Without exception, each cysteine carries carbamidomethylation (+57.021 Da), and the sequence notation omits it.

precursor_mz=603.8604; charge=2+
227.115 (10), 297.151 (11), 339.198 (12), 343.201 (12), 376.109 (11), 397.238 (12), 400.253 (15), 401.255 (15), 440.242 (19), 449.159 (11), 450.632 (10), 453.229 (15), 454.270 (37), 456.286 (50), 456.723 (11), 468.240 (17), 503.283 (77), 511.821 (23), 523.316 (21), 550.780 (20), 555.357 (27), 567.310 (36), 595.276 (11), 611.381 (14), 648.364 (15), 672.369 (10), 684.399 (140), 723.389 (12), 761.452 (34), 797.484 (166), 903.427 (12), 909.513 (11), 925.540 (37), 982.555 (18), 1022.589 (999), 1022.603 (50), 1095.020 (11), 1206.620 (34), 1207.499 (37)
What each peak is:
343.20: y3
456.29: y4
555.36: y5
684.40: y6
797.48: y7
925.54: y8
1022.60: y9
523.32: b5
454.27: y8-18^2+
503.28: y9-17^2+
339.20: IPQ internal
468.24: PQLE internal
567.31: PQLEV internal
Candidate sequences:
#1 AIPQLEVIRPA, probability 99%
Modifications: none; Formula: C55H95N15O15; Theoretical neutral mass: 1205.7132 Da; Bond coverage: 7 of 10; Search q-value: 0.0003; Neutral mass: 1205.706 Da

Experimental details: Digestion protease: trypsin.